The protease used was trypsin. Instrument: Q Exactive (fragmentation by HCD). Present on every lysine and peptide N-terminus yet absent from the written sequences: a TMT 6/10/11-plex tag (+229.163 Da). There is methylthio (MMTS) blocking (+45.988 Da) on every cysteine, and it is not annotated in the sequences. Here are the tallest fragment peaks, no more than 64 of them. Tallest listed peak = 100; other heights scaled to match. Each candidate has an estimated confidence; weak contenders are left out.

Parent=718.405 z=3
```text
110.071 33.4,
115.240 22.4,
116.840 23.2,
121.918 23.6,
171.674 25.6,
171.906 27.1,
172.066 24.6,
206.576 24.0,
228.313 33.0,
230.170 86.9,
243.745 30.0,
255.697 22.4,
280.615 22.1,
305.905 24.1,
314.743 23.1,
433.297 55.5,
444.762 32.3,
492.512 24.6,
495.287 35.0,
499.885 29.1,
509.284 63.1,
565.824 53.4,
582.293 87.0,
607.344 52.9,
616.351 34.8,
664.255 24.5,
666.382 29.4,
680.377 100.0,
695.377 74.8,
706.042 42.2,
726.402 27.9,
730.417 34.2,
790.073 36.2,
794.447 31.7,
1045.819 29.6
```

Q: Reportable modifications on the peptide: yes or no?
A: The answer is no.

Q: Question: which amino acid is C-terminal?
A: Lysine (K)

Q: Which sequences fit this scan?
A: DKGEELTQVLCGK [99%]

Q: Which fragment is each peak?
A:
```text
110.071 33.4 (?),
115.240 22.4 (?),
116.840 23.2 (?),
121.918 23.6 (?),
171.674 25.6 (?),
171.906 27.1 (?),
172.066 24.6 (?),
206.576 24.0 (?),
228.313 33.0 (?),
230.170 86.9 (tag ion),
243.745 30.0 (?),
255.697 22.4 (?),
280.615 22.1 (?),
305.905 24.1 (?),
314.743 23.1 (?),
433.297 55.5 (y2+),
444.762 32.3 (b4++),
492.512 24.6 (?),
495.287 35.0 (?),
499.885 29.1 (?),
509.284 63.1 (b5++),
565.824 53.4 (b6++),
582.293 87.0 (y3+),
607.344 52.9 (b7-H2O++),
616.351 34.8 (b7++),
664.255 24.5 (?),
666.382 29.4 (?),
680.377 100.0 (b8++),
695.377 74.8 (y4+),
706.042 42.2 (?),
726.402 27.9 (?),
730.417 34.2 (?),
790.073 36.2 (?),
794.447 31.7 (y5+),
1045.819 29.6 (?)
```